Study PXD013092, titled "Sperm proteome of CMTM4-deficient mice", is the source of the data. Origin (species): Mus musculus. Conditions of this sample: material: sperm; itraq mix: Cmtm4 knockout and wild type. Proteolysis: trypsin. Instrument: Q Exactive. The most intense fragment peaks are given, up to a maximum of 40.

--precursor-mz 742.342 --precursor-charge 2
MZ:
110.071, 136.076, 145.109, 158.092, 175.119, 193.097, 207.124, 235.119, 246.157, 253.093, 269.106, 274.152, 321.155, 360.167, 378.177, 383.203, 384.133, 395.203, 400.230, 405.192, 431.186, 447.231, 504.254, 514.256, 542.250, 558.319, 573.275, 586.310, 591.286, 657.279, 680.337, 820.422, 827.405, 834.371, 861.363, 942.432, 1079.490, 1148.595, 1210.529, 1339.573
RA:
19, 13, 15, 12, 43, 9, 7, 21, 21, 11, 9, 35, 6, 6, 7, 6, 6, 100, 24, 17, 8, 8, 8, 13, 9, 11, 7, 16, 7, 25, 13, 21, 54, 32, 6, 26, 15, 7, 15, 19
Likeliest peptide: [iTRAQ4plex]-EMHDFGLDGYR, confident, 99%
Modifications: an iTRAQ 4-plex tag on the N-terminus | Protein's organism: Mus musculus | Residues whose order the peaks leave open: L7-D8, G9-Y10
Assignments: 395.203 -> y3+, 827.405 -> y7+, 175.119 -> y1+, 274.152 -> b1+, 942.432 -> y8+, 657.279 -> b4+, 246.157 -> a1+, 110.071 -> immonium H, 405.192 -> b2+, 1079.490 -> y9+, 145.109 -> tag ion, 1210.529 -> y10+, 136.076 -> immonium Y, 680.337 -> y6+, 514.256 -> a3+, 158.092 -> y1-NH3+, 253.093 -> int(HD), 269.106 -> int(MH), 542.250 -> b3+, 431.186 -> b6++, 378.177 -> y3-NH3+, 384.133 -> int(MHD), 861.363 -> b6+, 321.155 -> y2-NH3+